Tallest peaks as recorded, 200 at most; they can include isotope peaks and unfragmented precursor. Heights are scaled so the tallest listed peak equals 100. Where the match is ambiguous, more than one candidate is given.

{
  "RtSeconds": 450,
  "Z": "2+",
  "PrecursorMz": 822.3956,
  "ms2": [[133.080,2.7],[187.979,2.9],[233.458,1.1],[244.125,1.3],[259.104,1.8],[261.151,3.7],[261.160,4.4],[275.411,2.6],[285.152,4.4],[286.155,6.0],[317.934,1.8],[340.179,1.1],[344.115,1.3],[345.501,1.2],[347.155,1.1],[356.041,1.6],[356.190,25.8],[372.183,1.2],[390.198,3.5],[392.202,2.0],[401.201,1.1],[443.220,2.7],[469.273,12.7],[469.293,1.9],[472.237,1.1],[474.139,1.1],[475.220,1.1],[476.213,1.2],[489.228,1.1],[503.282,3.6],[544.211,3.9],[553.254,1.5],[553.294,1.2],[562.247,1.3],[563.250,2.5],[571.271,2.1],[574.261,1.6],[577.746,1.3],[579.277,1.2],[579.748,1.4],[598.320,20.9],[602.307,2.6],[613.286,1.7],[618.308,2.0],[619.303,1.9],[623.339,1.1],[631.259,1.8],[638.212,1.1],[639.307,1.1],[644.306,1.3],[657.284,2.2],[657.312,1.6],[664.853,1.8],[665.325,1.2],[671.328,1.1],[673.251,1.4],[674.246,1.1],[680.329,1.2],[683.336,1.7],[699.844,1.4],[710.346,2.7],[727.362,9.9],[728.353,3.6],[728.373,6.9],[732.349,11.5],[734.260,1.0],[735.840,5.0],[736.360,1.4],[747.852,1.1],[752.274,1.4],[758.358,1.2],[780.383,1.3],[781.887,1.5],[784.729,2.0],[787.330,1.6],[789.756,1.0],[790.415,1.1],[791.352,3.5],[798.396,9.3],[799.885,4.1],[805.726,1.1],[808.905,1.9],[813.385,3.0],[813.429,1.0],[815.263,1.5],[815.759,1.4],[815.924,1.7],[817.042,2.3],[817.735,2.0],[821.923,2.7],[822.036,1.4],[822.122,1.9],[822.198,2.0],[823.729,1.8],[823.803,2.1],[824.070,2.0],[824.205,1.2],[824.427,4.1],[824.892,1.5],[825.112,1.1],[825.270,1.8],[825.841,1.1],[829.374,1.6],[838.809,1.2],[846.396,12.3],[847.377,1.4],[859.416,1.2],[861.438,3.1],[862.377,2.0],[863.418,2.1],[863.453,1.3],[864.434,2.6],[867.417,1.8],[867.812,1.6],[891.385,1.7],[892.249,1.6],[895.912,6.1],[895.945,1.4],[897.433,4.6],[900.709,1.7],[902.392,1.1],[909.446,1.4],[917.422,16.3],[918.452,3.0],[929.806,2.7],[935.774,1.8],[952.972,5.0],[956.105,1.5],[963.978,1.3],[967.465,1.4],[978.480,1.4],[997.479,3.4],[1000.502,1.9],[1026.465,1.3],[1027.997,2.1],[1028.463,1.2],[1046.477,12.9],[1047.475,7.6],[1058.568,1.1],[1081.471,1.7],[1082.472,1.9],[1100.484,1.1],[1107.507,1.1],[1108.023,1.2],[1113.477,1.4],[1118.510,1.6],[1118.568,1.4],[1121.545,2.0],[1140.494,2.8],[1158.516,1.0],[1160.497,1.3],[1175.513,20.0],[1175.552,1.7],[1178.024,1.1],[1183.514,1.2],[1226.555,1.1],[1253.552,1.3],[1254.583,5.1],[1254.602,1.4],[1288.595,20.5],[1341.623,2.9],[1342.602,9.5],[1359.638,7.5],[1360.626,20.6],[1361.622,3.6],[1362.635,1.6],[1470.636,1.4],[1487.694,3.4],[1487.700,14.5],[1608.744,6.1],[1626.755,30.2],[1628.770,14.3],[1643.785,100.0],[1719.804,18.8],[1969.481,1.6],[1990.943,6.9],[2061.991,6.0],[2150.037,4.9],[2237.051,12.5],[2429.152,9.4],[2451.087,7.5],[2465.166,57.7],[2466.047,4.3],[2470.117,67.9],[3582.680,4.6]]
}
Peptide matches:
1. [Carbamidomethyl]-VQALEEANNDLENK (very likely, 90%)
Modified residues: carbamidomethylation on the N-terminus; Theoretical neutral mass: 1642.7798 Da; Precursor mass error: -1.9 ppm; Bond coverage: 12 of 13; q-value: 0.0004; Order not shown by the fragments: N13-K14
What each peak is:
y2-NH3: 244.125
y2: 261.160
b2: 285.152
b3: 356.190
y3-H2O: 372.183
y3: 390.198
b4: 469.273
y4: 503.282
y10-NH3 2+: 579.748
b5: 598.320
y5: 618.308
y12-H2O 2+: 671.328
y12 2+: 680.329
b6-NH3: 710.346
b6: 727.362
y6: 732.349
y13-NH3 2+: 735.840
b7-H2O: 780.383
b7: 798.396
parent-H2O 2+: 813.385
y7-NH3: 829.374
y7: 846.396
y8: 917.422
y9-H2O: 1028.463
y9: 1046.477
y9 isotope: 1047.475
y10: 1175.513
b11: 1254.583
y11: 1288.595
y12-H2O: 1341.623
y12-NH3: 1342.602
y12: 1359.638
y13: 1487.700
parent: 1643.785

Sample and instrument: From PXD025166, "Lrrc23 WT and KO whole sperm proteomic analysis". Sample: Mus musculus. Sample details: material: sperm; genotype: Lrrc23 knockout; extract: urea lysate, trypsin digest. Protease used: trypsin. MS used: timsTOF Pro.